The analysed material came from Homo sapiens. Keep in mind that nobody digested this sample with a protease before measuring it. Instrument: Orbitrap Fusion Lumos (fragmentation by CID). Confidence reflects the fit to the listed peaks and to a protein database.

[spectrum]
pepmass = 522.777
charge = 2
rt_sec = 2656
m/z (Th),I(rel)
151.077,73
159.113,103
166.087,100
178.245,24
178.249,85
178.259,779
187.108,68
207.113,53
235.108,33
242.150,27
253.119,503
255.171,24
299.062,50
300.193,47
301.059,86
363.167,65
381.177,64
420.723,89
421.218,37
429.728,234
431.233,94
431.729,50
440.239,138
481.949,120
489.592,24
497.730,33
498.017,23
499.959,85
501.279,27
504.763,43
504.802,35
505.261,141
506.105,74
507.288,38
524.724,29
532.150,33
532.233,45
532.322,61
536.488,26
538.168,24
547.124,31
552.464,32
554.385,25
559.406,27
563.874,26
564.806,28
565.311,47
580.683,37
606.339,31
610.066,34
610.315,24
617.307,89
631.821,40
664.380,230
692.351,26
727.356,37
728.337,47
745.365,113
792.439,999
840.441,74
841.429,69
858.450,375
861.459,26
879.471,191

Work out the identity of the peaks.
mz,ion
159.113,a2
166.087,y1
187.108,b2
235.108,y2-H2O
242.150,internal IQ
253.119,y2
300.193,b3
363.167,y3-H2O
381.177,y3
420.723,y7-H2O^2
421.218,y7-NH3^2
429.728,y7^2
431.233,b8-H2O^2
431.729,b8-NH3^2
440.239,b8^2
565.311,b5
617.307,y5
664.380,b6
727.356,y6-H2O
728.337,y6-NH3
745.365,y6
792.439,b7
840.441,y7-H2O
841.429,y7-NH3
858.450,y7
861.459,b8-H2O
879.471,b8

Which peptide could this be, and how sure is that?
{"SVIQHVQSF": 0.99}

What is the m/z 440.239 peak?
The signal at m/z 440.239 is annotated b8^2: the first 8 residues (SVIQHVQS), charge 2+.

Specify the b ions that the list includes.
b2, b3, b5, b6, b7 and b8.